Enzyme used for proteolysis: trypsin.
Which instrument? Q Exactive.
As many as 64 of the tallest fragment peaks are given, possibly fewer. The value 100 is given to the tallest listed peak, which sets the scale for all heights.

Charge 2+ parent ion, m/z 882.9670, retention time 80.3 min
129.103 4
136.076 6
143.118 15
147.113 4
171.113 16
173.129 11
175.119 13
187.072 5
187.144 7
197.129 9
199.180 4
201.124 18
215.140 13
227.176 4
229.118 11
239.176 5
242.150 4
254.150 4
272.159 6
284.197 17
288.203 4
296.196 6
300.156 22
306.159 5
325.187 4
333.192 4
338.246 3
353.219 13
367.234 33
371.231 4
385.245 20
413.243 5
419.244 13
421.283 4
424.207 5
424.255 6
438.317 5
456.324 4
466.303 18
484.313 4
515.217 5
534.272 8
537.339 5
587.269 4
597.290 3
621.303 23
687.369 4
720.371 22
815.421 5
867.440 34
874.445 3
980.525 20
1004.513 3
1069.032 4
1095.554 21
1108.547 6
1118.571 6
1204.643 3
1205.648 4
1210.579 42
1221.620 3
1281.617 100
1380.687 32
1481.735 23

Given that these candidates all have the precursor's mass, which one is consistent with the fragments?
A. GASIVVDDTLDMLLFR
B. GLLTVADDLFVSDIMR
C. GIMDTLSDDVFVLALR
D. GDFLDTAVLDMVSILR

GLLTVADDLFVSDIMR, candidate B. Matched b and y fragment ions: 1 for A, 17 for B, 3 for C and 2 for D.

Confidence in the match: very strong
Fragment assignments:
a2+	143.118
b2+	171.113
int. TV-CO	173.129
y1+	175.119
int. AD	187.072
int. LT-CO	187.144
int. LT-H2O	197.129
int. LL-CO	199.180
int. TV	201.124
int. LT	215.140
int. LL	227.176
int. DL	229.118
int. TVA-H2O	254.150
int. TVA	272.159
b3+	284.197
y2+	306.159
b4-H2O+	367.234
b4+	385.245
y3+	419.244
a5+	456.324
b5-H2O+	466.303
b5+	484.313
y4+	534.272
b6-H2O+	537.339
y5+	621.303
y6+	720.371
y7+	867.440
prec-NH3++	874.445
y8+	980.525
y9+	1095.554
y10+	1210.579
y11+	1281.617
y12+	1380.687
y13+	1481.735